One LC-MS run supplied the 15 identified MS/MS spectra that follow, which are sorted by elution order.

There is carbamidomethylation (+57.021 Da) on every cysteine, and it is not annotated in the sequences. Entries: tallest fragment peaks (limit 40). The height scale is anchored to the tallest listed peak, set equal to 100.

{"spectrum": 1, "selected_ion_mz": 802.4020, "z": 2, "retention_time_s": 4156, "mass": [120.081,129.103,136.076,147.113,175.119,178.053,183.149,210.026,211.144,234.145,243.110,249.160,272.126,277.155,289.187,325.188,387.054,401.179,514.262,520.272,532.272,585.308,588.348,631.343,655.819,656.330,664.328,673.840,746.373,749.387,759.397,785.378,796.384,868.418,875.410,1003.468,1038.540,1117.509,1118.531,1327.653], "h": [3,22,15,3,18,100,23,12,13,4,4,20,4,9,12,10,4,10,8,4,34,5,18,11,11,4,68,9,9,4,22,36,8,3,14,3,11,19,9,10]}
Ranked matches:
1. LYPLNQEDVPNSSK - confident, 99%
Calculated mass: 1602.7890 Da; Error: +0.3 ppm; Bonds covered: 9 of 13; Neutral mass: 1602.789 Da; Residues the ladder does not order: L1-Y2, P3-L4, P10-S12
Identified fragments:
147.113 y1
234.145 y2
532.272 y5
631.343 y6
746.373 y7
875.410 y8
1003.468 y9
1117.509 y10
1327.653 y12
664.328 y12^2+
277.155 b2
129.103 y1-H2O
514.262 y5-H2O
655.819 y12-NH3^2+
249.160 a2
325.188 int PLN
136.076 immonium Y

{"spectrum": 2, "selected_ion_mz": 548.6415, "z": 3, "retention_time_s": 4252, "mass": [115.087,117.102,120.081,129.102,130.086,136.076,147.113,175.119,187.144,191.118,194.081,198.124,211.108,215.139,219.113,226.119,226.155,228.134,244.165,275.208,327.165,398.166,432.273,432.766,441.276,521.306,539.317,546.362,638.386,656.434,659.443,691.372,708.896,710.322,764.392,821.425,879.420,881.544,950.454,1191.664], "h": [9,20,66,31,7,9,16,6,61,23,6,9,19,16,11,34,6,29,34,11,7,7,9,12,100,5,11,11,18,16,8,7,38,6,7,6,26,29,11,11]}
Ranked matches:
1. VQPQGDVNFLTAVKK - fairly confident, 90%
Calculated mass: 1642.9043 Da; Error: -1.0 ppm; Bonds covered: 6 of 14; Neutral mass: 1642.903 Da; Residues the ladder does not order: V1-Q2, P3-Q4, G5-F9, T11-V13
Identified fragments:
147.113 y1
275.208 y2
546.362 y5
659.443 y6
1191.664 y11
708.896 y13^2+
228.134 b2
129.102 y1-H2O
130.086 y1-NH3
211.108 b2-NH3
398.166 int PQGD
120.081 immonium F
Another precursor seems to contribute: FADENFNLK, charge 2, m/z 549.27; its peaks: b2 219.113, y4 521.306, y6 764.392, y7 879.420, y8 950.454

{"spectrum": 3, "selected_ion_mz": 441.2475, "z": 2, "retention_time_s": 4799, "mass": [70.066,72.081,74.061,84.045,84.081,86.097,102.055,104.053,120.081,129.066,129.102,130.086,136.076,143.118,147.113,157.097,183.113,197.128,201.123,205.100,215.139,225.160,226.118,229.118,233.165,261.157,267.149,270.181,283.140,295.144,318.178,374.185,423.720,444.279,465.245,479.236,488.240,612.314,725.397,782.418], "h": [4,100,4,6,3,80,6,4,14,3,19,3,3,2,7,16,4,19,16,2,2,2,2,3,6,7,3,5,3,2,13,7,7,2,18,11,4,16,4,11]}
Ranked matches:
1. VGLFFGNK - confident, 99%
Calculated mass: 880.4807 Da; Error: -0.3 ppm; Bonds covered: 7 of 7; Neutral mass: 880.480 Da; Residues the ladder does not order: none
Identified fragments:
147.113 y1
261.157 y2
318.178 y3
465.245 y4
612.314 y5
725.397 y6
782.418 y7
157.097 b2
270.181 b3
130.086 y1-NH3
129.102 a2
267.149 int FF-CO
295.144 int FF
72.081 immonium V
84.081 immonium K-NH3
86.097 immonium L/I
120.081 immonium F

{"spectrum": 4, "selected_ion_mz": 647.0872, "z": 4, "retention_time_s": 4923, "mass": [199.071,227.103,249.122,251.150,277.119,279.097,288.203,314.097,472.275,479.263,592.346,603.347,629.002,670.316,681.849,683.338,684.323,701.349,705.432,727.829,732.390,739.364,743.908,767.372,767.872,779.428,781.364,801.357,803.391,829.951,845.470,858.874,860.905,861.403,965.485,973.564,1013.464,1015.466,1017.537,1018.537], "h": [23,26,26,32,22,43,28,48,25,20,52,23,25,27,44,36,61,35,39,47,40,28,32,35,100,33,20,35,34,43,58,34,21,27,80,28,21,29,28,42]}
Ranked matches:
1. QHLHGGAPETADVDALKLEVSELR - fairly confident, 90%
Calculated mass: 2584.3245 Da; Error: -1.9 ppm; Bonds covered: 9 of 23; Neutral mass: 2584.320 Da; Residues the ladder does not order: Q1-A7, P8-E9, D12-L16, V20-E22, L23-R24
Identified fragments:
288.203 y2
603.347 y5
732.390 y6
845.470 y7
973.564 y8
743.908 y13^2+
779.428 y14^2+
829.951 y15^2+
629.002 y17^3+
701.349 b7
683.338 b7-H2O
684.323 b7-NH3

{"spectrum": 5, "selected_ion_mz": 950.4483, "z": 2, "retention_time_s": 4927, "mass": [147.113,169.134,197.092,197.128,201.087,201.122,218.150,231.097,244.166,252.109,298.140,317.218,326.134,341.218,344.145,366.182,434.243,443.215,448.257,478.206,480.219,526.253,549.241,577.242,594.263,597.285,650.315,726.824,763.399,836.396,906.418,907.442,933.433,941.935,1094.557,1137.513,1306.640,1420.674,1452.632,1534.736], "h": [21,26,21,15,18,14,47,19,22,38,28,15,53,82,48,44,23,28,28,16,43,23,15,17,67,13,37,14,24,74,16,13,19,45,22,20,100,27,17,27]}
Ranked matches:
1. VEHNNPDSMLLSDMVAK - confident, 99%
Calculated mass: 1898.8866 Da; Error: -2.4 ppm; Bonds covered: 11 of 16; Neutral mass: 1898.882 Da; Residues the ladder does not order: V1-E2, P6-D7, S8-L10, S12-D13
Identified fragments:
147.113 y1
218.150 y2
317.218 y3
448.257 y4
650.315 y6
763.399 y7
1094.557 y10
1306.640 y12
1420.674 y13
1534.736 y14
836.396 y15^2+
366.182 b3
480.219 b4
594.263 b5
1137.513 b10
1452.632 b13
726.824 b13^2+
577.242 b5-NH3
201.122 a2
941.935 precursor-NH3^2+
252.109 int HN

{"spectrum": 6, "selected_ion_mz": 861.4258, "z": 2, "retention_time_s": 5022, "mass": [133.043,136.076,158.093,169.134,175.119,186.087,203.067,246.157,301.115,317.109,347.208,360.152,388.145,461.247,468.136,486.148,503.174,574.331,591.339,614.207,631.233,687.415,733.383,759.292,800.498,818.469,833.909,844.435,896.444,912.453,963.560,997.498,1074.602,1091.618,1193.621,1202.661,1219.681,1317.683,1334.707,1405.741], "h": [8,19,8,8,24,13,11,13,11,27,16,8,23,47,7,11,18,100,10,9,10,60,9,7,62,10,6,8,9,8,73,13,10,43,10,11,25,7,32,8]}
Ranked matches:
1. SDNADQQYLILNTAR - confident, 99%
Calculated mass: 1720.8380 Da; Error: -0.6 ppm; Bonds covered: 13 of 14; Neutral mass: 1720.837 Da; Residues the ladder does not order: S1-D2
Identified fragments:
175.119 y1
246.157 y2
347.208 y3
461.247 y4
574.331 y5
687.415 y6
800.498 y7
963.560 y8
1091.618 y9
1219.681 y10
1334.707 y11
1405.741 y12
203.067 b2
317.109 b3
388.145 b4
503.174 b5
631.233 b6
759.292 b7
158.093 y1-NH3
1074.602 y9-NH3
1202.661 y10-NH3
1317.683 y11-NH3
486.148 b5-NH3
614.207 b6-NH3
360.152 a4
186.087 int NA
301.115 int DNA
136.076 immonium Y

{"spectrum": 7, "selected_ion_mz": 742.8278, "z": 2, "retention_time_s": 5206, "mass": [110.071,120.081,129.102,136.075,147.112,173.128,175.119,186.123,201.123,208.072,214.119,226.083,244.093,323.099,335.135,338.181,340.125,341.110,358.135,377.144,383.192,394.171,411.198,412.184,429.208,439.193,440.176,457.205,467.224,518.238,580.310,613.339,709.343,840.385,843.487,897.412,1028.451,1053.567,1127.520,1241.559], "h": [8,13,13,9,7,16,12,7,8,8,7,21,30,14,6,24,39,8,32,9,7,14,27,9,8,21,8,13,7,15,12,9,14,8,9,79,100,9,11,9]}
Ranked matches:
1. ENNVMGMELEYR - confident, 99%
Calculated mass: 1483.6435 Da; Error: -1.7 ppm; Bonds covered: 9 of 11; Neutral mass: 1483.641 Da; Residues the ladder does not order: E1-N2, M7-E8
Identified fragments:
175.119 y1
338.181 y2
467.224 y3
580.310 y4
840.385 y6
897.412 y7
1028.451 y8
1127.520 y9
1241.559 y10
244.093 b2
358.135 b3
457.205 b4
412.184 y6-NH3^2+
226.083 b2-H2O
340.125 b3-H2O
341.110 b3-NH3
439.193 b4-H2O
440.176 b4-NH3
429.208 a4
186.123 int NV-CO
214.119 int NV
136.075 immonium Y

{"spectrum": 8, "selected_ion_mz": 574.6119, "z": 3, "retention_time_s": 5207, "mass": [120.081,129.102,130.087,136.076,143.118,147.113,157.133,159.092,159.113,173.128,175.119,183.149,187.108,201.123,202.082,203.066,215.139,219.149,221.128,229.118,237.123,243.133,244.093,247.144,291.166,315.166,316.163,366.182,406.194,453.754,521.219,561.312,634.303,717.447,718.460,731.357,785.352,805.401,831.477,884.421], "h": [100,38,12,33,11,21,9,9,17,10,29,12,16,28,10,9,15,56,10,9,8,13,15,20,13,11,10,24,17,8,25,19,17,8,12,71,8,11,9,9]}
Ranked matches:
1. FVSVSDLNEPIDDGSK - fairly confident, 90%
Calculated mass: 1720.8156 Da; Error: -1.0 ppm; Bonds covered: 7 of 15; Neutral mass: 1720.814 Da; Residues the ladder does not order: F1-V2, S3-E9, G14-S15
Identified fragments:
147.113 y1
291.166 y3
406.194 y4
521.219 y5
634.303 y6
731.357 y7
366.182 y7^2+
247.144 b2
129.102 y1-H2O
130.087 y1-NH3
316.163 b3-H2O
219.149 a2
159.113 int VS-CO
187.108 int VS
201.123 int DL-CO
203.066 int SD
229.118 int DL
244.093 int NE
120.081 immonium F

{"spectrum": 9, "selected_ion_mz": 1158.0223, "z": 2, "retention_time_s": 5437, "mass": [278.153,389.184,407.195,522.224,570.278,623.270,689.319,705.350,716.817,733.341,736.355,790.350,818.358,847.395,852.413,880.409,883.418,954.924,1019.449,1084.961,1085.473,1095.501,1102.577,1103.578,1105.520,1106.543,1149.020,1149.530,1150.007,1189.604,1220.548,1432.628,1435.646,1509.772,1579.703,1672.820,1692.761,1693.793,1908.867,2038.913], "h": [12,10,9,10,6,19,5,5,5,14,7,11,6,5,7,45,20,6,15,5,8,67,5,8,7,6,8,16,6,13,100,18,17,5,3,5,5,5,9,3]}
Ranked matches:
1. FREHYFPQDPDFITDEMK - confident, 99%
Calculated mass: 2314.0365 Da; Error: -2.8 ppm; Bonds covered: 12 of 17; Neutral mass: 2314.030 Da; Residues the ladder does not order: F1-H4, P7-Q8, P10-D11
Identified fragments:
278.153 y2
407.195 y3
522.224 y4
623.270 y5
736.355 y6
883.418 y7
1095.501 y9
1435.646 y12
570.278 b4
733.341 b5
880.409 b6
1105.520 b8
1220.548 b9
1432.628 b11
716.817 b11^2+
1579.703 b12
790.350 b12^2+
1908.867 b15
954.924 b15^2+
1019.449 b16^2+
1084.961 b17^2+
389.184 y3-H2O
705.350 a5
852.413 a6
1149.020 precursor-H2O^2+
1149.530 precursor-H2O^2+ isotope

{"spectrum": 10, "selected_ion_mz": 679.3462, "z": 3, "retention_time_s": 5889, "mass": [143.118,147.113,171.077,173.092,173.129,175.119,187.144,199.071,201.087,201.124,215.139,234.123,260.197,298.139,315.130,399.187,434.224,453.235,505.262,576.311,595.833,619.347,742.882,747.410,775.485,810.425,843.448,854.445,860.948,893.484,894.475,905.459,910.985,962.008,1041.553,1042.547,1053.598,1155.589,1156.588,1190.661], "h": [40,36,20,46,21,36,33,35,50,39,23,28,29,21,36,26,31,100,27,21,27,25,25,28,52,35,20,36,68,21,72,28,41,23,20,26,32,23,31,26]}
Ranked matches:
1. ESVTDNSIHFTTTPFVIK - fairly confident, 90%
Calculated mass: 2035.0262 Da; Error: -4.6 ppm; Bonds covered: 6 of 17; Neutral mass: 2035.017 Da; Residues the ladder does not order: E1-V3, D5-I8, F10-V16
Identified fragments:
147.113 y1
260.197 y2
1053.598 y9
1190.661 y10
595.833 y10^2+
810.425 y14^2+
860.948 y15^2+
199.071 b2-H2O
298.139 b3-H2O
399.187 b4-H2O

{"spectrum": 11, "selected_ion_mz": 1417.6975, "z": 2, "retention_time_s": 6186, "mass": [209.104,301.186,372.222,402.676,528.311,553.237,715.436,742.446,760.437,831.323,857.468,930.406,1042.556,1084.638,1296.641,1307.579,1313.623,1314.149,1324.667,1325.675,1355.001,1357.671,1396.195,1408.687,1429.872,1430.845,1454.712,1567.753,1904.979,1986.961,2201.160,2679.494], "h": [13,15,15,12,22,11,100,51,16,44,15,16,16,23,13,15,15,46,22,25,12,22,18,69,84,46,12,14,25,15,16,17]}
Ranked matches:
1. HATEGGYDVTFENLTDKVDTLGVAGPK - fairly confident, 90%
Calculated mass: 2833.3770 Da; Error: +1.2 ppm; Bonds covered: 11 of 26; Neutral mass: 2833.380 Da; Residues the ladder does not order: H1-A2, T3-G6, Y7-D8, T10-E12, N13-D16, K17-V18, T20-L21, G22-V23, G25-K27
Identified fragments:
301.186 y3
372.222 y4
528.311 y6
742.446 y8
857.468 y9
1084.638 y11
1904.979 y18
1313.623 y25^2+
209.104 b2
553.237 b6
831.323 b8
930.406 b9
1307.579 b12
1408.687 precursor-H2O^2+

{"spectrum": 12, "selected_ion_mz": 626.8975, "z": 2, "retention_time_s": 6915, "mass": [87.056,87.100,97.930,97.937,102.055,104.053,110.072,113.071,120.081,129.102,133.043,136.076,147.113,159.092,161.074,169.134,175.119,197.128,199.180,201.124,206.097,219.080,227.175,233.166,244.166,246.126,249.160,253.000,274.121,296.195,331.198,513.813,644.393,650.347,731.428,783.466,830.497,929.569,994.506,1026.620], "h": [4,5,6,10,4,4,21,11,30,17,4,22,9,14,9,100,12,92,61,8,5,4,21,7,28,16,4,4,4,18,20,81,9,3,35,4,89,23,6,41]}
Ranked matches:
1. LLPVVSSLLSPK - confident, 99%
Calculated mass: 1251.7802 Da; Error: +0.2 ppm; Bonds covered: 8 of 11; Neutral mass: 1251.780 Da; Residues the ladder does not order: S7-L9
Identified fragments:
147.113 y1
244.166 y2
331.198 y3
644.393 y6
731.428 y7
830.497 y8
929.569 y9
1026.620 y10
513.813 y10^2+
227.175 b2
129.102 y1-H2O
199.180 a2
169.134 int PV-CO
197.128 int PV
201.124 int SL
296.195 int PVV

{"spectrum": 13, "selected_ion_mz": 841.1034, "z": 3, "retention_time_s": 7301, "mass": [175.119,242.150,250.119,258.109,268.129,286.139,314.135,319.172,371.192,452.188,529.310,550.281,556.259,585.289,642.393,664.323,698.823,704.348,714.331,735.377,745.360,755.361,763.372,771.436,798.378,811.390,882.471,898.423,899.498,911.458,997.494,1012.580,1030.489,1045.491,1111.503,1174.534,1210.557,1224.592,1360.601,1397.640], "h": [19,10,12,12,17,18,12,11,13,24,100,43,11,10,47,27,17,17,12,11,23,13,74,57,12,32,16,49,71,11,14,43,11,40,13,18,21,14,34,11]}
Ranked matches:
1. DGLPDTPKQEEWLIQELPIGSR - fairly confident, 90%
Calculated mass: 2520.2860 Da; Error: +0.9 ppm; Bonds covered: 10 of 21; Neutral mass: 2520.288 Da; Residues the ladder does not order: D1-L3, P4-E11, P18-I19, G20-S21
Identified fragments:
175.119 y1
319.172 y3
529.310 y5
642.393 y6
771.436 y7
899.498 y8
1012.580 y9
286.139 b3
1210.557 b11
698.823 b12^2+
755.361 b13^2+
882.471 y8-NH3
268.129 b3-H2O
242.150 int IQ
258.109 int QE
314.135 int PDT
371.192 int IQE
798.378 int PKQEEW
Another precursor seems to contribute: AHNEPTIPSTIGEEFSFNPFMR, charge 3, m/z 841.06; its peaks: b4 452.188, y4 550.281, y5 664.323, b7 763.372, y6 811.390, y7 898.423, y8 1045.491, y9 1174.534, y11 1360.601

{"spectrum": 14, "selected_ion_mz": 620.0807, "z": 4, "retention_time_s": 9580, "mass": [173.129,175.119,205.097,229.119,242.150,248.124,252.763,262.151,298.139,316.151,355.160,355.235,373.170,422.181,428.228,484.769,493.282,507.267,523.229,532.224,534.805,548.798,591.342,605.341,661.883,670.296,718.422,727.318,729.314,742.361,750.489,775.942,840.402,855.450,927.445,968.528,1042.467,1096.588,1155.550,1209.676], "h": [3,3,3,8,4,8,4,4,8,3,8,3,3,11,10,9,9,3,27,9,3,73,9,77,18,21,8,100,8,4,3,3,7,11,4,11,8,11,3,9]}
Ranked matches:
1. ADAHHPLLIQLILDSLGFTCSR - confident, 99%
Calculated mass: 2476.2897 Da; Error: +1.6 ppm; Bonds covered: 16 of 21; Neutral mass: 2476.294 Da; Residues the ladder does not order: A1-H5, P6-L7
Identified fragments:
175.119 y1
262.151 y2
422.181 y3
523.229 y4
670.296 y5
727.318 y6
840.402 y7
927.445 y8
1042.467 y9
1155.550 y10
532.224 b5
742.361 b7
248.124 b7^3+
855.450 b8
428.228 b8^2+
968.528 b9
484.769 b9^2+
1096.588 b10
548.798 b10^2+
1209.676 b11
605.341 b11^2+
661.883 b12^2+
718.422 b13^2+
775.942 b14^2+
355.160 y6-H2O^2+
205.097 int GF
229.119 int LD
242.150 int IQ
298.139 int LDS-H2O
316.151 int LDS
355.235 int LIQ
373.170 int DSLG

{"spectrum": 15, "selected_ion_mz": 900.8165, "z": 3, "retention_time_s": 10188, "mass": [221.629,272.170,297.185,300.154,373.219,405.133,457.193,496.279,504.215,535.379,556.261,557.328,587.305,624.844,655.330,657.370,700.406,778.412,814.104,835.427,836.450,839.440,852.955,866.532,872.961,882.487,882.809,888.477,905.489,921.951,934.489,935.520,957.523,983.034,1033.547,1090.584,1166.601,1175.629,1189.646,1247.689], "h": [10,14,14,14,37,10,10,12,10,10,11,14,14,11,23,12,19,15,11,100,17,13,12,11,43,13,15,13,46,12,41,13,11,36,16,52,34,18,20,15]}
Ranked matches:
1. VEAVTIIETPPMMVVGVVGYIETPR - fairly confident, 90%
Calculated mass: 2699.4278 Da; Error: -0.0 ppm; Bonds covered: 10 of 24; Neutral mass: 2699.428 Da; Residues the ladder does not order: V1-A3, V4-T9, P10-V14, Y20-E22, P24-R25
Identified fragments:
272.170 y2
373.219 y3
778.412 y6
835.427 y7
934.489 y8
1033.547 y9
1090.584 y10
1189.646 y11
872.961 y16^2+
300.154 b3
457.193 int PPMM
556.261 int PPMMV
655.330 int PPMMVV

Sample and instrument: Origin (species): Nematostella vectensis. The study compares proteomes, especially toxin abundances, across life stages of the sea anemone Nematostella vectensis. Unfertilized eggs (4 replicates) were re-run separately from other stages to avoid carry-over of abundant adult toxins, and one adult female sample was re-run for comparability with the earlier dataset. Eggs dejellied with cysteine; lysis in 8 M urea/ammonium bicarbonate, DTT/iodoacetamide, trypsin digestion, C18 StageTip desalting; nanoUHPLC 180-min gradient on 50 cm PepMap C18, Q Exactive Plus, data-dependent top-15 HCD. Cleavage enzyme: trypsin. Fragmentation was carried out by HCD.